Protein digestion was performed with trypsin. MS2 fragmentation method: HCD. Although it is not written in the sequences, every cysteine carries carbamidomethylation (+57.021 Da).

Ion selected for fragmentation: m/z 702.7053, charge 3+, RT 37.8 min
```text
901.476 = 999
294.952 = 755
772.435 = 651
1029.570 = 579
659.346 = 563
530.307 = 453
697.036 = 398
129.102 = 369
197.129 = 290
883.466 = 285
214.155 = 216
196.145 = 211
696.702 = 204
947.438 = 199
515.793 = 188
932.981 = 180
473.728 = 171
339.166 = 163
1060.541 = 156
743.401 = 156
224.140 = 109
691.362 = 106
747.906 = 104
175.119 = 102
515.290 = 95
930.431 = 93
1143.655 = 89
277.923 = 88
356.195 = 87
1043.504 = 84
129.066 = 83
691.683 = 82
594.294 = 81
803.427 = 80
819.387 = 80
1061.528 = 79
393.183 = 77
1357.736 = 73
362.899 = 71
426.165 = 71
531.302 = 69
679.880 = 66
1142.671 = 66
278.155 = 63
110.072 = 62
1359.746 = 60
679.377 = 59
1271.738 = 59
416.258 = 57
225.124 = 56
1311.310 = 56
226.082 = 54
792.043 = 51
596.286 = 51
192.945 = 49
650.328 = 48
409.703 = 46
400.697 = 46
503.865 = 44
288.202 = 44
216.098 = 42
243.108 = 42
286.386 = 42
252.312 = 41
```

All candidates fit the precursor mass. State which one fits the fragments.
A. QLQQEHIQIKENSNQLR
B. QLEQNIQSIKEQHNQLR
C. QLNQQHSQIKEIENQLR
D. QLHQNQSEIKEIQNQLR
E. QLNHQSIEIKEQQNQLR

Result: C, QLNQQHSQIKEIENQLR. Series b and y, matched ions: 5 for A, 5 for B, 15 for C, 8 for D and 7 for E.

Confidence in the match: 99%
Peak annotations: y7 901.476; y6 772.435; y8 1029.570; y5 659.346; y4 530.307; precursor-NH3+++ 697.036; y7-H2O 883.466; a2 214.155; precursor-H2O+++ 696.702; b8-NH3 947.438; y15++ 932.981; b8-H2O++ 473.728; b3-NH3 339.166; b2-H2O 224.140; y12++ 747.906; y1 175.119; y8++ 515.290; b3 356.195; b5-H2O 594.294; y13-NH3++ 803.427; b7-NH3 819.387; y11 1357.736; y11++ iso1 679.880; y9 1142.671; imm. H 110.072; y11++ 679.377; y3 416.258; b2-NH3 225.124; b7-H2O++ 409.703; y2 288.202; internal-SQ 216.098; internal-NQ 243.108